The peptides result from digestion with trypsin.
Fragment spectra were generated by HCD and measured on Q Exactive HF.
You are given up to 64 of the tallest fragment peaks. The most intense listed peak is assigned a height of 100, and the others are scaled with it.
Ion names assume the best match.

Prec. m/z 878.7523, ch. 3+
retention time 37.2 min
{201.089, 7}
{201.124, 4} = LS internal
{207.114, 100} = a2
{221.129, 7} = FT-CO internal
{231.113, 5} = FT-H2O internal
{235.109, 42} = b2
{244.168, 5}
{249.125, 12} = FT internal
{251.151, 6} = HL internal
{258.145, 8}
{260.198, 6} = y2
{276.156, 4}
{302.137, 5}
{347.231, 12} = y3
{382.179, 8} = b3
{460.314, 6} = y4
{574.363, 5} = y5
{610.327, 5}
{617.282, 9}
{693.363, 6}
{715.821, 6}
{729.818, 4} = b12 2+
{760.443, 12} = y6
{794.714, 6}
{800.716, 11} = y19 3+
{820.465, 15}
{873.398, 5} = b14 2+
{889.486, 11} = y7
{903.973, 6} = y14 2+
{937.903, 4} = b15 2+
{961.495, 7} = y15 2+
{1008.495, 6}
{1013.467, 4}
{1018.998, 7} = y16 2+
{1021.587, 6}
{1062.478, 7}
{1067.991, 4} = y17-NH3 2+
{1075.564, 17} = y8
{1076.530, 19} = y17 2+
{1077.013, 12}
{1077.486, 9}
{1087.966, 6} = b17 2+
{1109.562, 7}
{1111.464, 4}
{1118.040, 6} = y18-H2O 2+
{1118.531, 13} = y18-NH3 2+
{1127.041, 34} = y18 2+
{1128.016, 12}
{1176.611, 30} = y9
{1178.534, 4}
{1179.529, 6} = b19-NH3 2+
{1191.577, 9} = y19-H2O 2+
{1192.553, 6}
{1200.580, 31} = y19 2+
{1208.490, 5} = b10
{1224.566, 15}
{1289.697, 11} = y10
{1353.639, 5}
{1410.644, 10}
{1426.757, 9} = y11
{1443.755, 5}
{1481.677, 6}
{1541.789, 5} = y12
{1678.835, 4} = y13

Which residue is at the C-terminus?
Lysine, K.

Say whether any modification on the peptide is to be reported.
No, nothing to report.

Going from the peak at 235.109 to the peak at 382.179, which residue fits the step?
A gap of 147.070 fits phenylalanine (F), residue mass 147.068.

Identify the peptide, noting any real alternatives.
SFFTDDDKHDHLTWEWNLSIK, secure